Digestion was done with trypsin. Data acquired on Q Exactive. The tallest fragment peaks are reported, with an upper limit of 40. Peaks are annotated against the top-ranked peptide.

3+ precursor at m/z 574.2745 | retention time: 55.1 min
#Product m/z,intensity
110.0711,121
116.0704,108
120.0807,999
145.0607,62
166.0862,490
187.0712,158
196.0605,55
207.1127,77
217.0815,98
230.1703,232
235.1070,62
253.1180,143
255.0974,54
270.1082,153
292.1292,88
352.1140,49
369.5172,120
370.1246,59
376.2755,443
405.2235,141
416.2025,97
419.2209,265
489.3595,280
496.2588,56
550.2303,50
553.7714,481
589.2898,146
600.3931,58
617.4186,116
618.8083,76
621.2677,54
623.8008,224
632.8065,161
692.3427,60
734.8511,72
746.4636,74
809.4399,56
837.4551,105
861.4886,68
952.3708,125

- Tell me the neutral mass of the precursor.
  By the relation M = (m/z − 1.00728) × 3, M is 1719.802 Da.

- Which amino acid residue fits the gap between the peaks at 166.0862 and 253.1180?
  Gap: 87.0318 | Match: serine (S) | Residue mass: 87.0320

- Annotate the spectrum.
  110.0711 → H immonium
120.0807 → F immonium
145.0607 → int. GS
166.0862 → y1
187.0712 → int. DA
230.1703 → cleaved tag
235.1070 → y2-H2O
253.1180 → y2
270.1082 → int. PGD
292.1292 → y3-H2O
419.2209 → b5^2
496.2588 → b7^2
553.7714 → b8^2
589.2898 → b9^2
623.8008 → b10-H2O^2
632.8065 → b10^2
734.8511 → b12^2

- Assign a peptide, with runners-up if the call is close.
  1) [+229.1629]-RPC[+57.0215]GHPGDASFGSF - 99%